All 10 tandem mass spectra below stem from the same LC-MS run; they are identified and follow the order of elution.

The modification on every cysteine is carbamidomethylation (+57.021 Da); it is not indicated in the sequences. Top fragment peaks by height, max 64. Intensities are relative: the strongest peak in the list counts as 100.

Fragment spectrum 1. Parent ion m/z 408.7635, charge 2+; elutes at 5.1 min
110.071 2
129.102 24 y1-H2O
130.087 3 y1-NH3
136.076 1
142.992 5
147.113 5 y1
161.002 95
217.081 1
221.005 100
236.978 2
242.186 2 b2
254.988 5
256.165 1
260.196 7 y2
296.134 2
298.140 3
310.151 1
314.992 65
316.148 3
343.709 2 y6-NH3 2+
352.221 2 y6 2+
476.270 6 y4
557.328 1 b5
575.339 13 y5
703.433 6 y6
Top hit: LKVSELK, 85%
Precursor mass error: +1.0 ppm

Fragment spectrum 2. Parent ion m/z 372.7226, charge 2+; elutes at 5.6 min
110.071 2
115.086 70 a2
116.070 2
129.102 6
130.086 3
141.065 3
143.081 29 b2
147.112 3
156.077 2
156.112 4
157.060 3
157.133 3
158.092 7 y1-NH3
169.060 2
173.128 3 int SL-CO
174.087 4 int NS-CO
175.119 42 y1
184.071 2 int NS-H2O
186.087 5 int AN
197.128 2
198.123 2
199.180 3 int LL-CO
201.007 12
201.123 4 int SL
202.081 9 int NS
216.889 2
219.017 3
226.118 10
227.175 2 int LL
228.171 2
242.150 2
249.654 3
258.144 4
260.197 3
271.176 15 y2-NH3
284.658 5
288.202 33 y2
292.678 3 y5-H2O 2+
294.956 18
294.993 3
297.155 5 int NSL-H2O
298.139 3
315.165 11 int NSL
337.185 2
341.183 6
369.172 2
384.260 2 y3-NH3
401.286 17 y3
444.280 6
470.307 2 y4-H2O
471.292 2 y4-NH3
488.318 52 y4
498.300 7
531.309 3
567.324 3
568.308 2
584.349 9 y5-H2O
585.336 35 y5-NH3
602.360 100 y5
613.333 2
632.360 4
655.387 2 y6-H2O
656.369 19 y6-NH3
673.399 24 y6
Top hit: AANSLLR, 99%
Precursor mass error: +2.2 ppm

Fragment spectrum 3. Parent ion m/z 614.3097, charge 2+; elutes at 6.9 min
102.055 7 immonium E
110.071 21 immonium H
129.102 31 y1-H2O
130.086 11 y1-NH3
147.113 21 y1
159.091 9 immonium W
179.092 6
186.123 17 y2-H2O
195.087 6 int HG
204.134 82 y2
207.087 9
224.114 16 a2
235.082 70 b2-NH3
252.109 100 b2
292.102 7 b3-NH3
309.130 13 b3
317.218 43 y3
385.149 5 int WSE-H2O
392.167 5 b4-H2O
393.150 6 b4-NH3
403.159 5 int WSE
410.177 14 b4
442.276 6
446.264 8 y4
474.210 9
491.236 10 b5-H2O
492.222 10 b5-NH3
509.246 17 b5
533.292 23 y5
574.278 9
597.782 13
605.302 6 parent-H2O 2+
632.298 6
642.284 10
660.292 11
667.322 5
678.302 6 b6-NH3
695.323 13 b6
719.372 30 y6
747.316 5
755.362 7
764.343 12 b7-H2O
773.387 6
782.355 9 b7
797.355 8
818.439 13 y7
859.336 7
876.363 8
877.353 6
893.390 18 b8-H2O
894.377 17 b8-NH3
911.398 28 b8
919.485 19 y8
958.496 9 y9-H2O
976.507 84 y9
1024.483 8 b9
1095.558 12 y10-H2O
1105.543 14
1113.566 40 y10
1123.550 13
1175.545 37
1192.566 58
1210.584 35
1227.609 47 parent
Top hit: NHGTVWSEIGK, 99%
Precursor mass error: +0.4 ppm

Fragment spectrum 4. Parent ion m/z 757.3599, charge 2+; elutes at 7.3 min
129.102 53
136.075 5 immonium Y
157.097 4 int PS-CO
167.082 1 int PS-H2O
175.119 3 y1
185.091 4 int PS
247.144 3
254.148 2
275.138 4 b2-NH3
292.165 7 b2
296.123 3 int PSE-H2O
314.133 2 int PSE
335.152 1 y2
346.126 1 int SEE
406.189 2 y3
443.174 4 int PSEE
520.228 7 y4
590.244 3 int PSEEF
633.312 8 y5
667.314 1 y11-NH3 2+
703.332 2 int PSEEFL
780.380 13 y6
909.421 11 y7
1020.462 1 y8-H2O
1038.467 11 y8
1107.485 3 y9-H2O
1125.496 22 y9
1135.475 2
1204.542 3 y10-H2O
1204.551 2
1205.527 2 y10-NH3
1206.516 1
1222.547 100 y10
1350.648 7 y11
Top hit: YKPSEEFLNACR, 99%
Precursor mass error: +1.4 ppm

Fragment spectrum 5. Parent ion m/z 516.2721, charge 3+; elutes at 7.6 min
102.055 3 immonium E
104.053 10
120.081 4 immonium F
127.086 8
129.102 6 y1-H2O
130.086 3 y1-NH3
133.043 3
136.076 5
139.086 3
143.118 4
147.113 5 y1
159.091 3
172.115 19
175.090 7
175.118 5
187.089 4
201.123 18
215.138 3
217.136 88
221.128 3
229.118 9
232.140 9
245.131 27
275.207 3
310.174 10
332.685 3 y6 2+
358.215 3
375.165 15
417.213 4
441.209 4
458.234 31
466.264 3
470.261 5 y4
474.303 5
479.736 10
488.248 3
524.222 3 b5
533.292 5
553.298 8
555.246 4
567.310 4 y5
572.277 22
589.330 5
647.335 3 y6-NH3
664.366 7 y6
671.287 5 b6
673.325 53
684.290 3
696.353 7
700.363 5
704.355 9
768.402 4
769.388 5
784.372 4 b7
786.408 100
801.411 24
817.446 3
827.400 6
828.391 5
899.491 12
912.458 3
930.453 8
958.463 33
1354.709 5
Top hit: HSQNGFIVPPPPEK, 90%
Precursor mass error: +0.3 ppm

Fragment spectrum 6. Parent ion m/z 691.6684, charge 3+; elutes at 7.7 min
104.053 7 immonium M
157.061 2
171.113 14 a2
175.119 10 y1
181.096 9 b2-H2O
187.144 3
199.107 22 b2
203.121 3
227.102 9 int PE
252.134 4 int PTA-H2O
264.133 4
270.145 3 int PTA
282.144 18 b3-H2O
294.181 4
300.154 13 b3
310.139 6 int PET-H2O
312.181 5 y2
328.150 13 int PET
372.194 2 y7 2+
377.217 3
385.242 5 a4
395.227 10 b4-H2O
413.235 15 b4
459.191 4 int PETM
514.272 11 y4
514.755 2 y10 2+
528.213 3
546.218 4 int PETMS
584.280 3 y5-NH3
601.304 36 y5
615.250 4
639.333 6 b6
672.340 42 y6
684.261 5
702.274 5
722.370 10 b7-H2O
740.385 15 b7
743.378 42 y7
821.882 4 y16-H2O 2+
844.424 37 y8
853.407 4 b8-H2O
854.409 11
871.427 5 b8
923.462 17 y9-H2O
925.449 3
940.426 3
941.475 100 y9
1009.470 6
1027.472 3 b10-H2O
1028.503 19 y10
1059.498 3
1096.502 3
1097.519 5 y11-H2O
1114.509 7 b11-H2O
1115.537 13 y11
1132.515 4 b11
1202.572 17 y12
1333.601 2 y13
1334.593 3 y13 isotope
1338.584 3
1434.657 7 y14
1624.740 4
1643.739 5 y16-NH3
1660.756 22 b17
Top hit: TPTLPETMSSSPTAASTTHR, 95%
Precursor mass error: -0.5 ppm

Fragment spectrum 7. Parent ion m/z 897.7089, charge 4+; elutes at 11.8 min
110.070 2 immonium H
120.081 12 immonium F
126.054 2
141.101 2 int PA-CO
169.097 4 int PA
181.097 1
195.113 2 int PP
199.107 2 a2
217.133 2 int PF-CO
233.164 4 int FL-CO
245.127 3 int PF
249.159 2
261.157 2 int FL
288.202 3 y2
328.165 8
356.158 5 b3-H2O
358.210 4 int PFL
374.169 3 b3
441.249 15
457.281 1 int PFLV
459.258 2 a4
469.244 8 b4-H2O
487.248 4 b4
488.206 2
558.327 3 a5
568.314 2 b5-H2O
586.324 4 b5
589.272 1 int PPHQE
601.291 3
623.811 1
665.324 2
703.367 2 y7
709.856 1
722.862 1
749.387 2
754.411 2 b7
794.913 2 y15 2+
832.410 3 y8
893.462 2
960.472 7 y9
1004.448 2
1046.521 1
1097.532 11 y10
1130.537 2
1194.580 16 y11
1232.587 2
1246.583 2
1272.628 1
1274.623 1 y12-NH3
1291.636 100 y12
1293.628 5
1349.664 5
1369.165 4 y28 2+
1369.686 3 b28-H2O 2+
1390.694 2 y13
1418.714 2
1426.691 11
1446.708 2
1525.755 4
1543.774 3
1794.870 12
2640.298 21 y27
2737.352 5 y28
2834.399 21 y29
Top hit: EPFLVPAPPPPLKDESGGGGGPTVPPHQEAASGELR, 90%
Precursor mass error: +0.2 ppm

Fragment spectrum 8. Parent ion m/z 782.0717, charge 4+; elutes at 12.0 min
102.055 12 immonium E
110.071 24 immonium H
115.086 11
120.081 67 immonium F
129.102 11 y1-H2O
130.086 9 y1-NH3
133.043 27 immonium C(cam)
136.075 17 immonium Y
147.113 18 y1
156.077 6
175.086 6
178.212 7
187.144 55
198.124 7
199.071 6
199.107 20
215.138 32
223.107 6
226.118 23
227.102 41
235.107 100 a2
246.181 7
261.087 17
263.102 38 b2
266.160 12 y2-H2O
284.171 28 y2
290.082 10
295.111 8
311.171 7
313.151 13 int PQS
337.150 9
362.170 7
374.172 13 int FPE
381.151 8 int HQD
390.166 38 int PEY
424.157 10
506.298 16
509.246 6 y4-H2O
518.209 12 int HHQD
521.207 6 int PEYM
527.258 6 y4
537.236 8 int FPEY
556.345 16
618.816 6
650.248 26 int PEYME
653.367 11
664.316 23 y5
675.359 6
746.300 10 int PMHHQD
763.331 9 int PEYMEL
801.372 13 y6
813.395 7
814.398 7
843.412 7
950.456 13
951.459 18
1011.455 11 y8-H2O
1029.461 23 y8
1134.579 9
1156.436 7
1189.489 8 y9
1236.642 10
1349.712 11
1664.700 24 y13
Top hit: DFFPEYMELCEPQSYCPMHHQDHK, 90%
Precursor mass error: -1.1 ppm
Likely interfering peptide: TILTAIHCFPYVK/2 at m/z 781.92, with b2 at 215.138, y2 at 246.181, y4 at 506.298, y5 at 653.367, y6 at 813.395, y7 at 950.456, y9 at 1134.579

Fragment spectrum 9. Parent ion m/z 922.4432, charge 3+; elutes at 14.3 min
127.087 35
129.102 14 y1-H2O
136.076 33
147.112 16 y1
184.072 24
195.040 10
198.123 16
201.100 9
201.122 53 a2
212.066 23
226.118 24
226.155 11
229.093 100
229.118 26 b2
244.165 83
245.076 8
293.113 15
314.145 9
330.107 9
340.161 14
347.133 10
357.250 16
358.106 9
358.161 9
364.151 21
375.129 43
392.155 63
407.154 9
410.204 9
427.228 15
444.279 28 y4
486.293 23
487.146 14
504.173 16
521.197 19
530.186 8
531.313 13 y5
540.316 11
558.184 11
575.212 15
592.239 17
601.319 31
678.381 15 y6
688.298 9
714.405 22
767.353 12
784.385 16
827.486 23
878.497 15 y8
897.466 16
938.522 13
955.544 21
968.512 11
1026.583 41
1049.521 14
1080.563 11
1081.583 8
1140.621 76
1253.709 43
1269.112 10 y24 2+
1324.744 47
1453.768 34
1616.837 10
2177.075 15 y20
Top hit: VEDGTSSVTVLSHEEDAMSLFSPSIK, 90%
Precursor mass error: -1.3 ppm

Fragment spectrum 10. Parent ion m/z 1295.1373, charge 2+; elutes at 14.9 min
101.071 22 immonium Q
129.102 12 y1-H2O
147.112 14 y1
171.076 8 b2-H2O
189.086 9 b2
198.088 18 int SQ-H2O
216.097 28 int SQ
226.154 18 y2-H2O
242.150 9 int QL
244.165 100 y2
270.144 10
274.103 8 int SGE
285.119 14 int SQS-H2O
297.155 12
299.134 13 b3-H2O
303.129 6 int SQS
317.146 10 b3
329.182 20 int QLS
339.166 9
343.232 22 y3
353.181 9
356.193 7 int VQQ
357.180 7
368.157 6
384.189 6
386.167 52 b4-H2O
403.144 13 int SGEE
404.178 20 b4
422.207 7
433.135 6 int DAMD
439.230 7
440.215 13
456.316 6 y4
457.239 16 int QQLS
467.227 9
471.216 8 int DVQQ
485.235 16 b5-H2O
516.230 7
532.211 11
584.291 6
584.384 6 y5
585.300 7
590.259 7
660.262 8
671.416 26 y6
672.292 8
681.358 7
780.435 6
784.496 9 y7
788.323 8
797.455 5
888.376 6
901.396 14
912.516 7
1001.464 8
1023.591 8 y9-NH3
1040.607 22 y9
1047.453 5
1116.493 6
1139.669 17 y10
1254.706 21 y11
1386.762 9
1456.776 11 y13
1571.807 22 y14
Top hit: TSQSVSGEEIDAMDVQQLSQIVPK, 99%
Precursor mass error: -1.5 ppm

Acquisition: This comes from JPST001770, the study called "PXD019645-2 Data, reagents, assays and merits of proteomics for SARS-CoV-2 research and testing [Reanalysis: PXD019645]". Digestion enzyme: trypsin. Mass spectrometer used: Orbitrap Fusion Lumos.